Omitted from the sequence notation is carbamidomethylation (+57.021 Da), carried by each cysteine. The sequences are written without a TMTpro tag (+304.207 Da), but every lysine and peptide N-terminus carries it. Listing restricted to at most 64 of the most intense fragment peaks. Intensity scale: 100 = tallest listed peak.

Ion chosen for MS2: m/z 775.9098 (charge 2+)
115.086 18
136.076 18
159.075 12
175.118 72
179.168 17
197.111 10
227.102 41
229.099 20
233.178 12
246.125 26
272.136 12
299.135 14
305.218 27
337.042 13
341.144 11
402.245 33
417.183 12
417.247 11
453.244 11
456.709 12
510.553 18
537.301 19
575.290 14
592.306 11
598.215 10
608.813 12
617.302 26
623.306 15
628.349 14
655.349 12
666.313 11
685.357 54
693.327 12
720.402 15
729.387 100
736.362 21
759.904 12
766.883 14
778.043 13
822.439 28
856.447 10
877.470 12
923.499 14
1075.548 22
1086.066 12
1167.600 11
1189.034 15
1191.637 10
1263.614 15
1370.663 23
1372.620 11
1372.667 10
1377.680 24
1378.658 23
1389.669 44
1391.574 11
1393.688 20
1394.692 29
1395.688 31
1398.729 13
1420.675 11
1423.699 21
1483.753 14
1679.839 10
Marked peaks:
- 175.118: y1
- 402.245: y3
- 628.349: y5
- 729.387: y6
- 537.301: b2
- 822.439: b5
- 1263.614: b9
- 341.144: internal PEN
- 417.183: internal MVAD
Top candidate: TMVADTPENLR (very high)
Mass error: -2.9 ppm; Bond coverage: 6 of 10; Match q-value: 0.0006; Protein match: LIM and SH3 domain protein 1 (LASP1, Q14847); Species: Homo sapiens

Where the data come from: Sample source (organism): Homo sapiens. Experimental condition: run type: fraction series; material: spinal cord tissue; extract: high-pH reversed-phase peptide fraction; fraction: 55. enzyme=trypsin. Instrument: Orbitrap Astral (fragmentation by HCD).